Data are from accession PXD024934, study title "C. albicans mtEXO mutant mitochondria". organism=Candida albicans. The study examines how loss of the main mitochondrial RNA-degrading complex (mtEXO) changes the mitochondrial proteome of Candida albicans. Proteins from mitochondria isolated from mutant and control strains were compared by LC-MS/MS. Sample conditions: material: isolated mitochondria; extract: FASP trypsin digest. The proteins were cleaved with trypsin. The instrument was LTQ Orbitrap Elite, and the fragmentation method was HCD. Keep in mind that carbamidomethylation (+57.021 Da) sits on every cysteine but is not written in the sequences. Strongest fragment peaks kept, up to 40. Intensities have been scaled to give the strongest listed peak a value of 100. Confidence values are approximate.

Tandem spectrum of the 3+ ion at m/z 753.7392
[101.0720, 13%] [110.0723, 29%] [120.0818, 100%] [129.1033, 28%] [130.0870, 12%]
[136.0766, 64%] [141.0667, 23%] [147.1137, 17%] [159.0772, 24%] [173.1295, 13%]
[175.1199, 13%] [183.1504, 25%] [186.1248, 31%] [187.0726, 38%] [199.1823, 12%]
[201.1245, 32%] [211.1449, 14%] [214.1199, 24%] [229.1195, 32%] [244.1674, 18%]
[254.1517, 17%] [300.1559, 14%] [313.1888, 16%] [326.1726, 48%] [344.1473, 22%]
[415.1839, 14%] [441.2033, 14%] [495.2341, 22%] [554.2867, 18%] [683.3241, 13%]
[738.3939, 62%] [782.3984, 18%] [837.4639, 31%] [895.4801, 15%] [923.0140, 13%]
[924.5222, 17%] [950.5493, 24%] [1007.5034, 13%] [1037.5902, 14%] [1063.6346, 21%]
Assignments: 147.1137 = y1 +K, 244.1674 = y2 +P, 738.3939 = y8, 837.4639 = y9 +V, 950.5493 = y10 +L, 1063.6346 = y11 +L, 923.0140 = y18²⁺, 187.0726 = b2 +AD, 300.1559 = b3 +L, 415.1839 = b4 +D, 129.1033 = y1-H2O, 130.0870 = y1-NH3, 159.0772 = a2, 214.1199 = int. VGG, 326.1726 = int. LDP, 344.1473 = int. DLD, 441.2033 = int. DLDP, 554.2867 = int. PLDID, 683.3241 = int. PLDIDE, 110.0723 = imm H
Suggested sequence: ADLDPLDIDEVLLVGGAAHTPK - 90%
PTMs: none | Precursor error: +7.2 ppm | Share of listed intensity explained: 49% | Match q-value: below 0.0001 | Observed mass: 2258.196 Da